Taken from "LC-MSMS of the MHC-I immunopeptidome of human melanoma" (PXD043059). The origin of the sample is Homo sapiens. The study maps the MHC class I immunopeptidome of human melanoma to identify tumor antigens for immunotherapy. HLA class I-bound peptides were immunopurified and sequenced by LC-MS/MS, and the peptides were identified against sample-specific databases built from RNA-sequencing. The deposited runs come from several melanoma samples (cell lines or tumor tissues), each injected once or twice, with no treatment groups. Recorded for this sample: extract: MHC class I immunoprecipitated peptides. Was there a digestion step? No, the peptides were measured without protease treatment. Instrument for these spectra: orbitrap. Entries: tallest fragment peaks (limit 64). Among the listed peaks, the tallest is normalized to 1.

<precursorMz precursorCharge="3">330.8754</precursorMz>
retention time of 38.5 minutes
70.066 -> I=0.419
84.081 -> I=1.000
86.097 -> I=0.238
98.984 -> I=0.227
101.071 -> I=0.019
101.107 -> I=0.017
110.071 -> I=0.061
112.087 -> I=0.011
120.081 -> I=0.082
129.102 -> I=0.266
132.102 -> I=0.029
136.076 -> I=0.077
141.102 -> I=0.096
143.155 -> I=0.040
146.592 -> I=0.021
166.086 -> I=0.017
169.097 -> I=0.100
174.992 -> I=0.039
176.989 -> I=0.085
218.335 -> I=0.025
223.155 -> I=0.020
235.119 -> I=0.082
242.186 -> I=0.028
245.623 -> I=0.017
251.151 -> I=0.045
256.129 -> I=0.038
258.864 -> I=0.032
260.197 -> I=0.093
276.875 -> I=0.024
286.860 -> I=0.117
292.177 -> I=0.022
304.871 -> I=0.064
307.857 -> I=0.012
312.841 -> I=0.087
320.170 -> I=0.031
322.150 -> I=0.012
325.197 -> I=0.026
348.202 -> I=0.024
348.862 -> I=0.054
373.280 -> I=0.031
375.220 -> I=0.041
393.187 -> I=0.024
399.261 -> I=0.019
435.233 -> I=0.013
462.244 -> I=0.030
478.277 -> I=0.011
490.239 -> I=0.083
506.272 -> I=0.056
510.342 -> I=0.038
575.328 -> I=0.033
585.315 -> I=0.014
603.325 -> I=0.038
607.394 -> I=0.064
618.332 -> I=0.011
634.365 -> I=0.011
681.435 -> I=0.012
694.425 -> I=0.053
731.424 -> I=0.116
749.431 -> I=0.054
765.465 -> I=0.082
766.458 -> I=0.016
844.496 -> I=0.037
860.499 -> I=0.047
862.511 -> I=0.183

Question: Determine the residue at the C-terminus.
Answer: L/I = leucine or isoleucine.

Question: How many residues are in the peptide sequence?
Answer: 9 residues in total.

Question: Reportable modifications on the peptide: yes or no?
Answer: None to report.

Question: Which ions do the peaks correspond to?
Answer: 70.066 imm(P); 84.081 imm(K-NH3); 86.097 imm(L/I); 101.107 a_1; 110.071 imm(H); 132.102 y_1; 242.186 y_2-H2O; 256.129 internal-PAS; 260.197 y_2; 322.150 internal-SPH; 325.197 parent-NH3+++; 348.202 internal-PHI; 373.280 y_3; 393.187 internal-ASPH; 435.233 internal-SPHI; 490.239 internal-PASPH; 510.342 y_4; 603.325 internal-PASPHI; 607.394 y_5; 618.332 b_6; 694.425 y_6; 731.424 b_7; 765.465 y_7; 844.496 y_8-H2O; 862.511 y_8

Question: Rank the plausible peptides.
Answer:
* KPASPHIKI [0.99]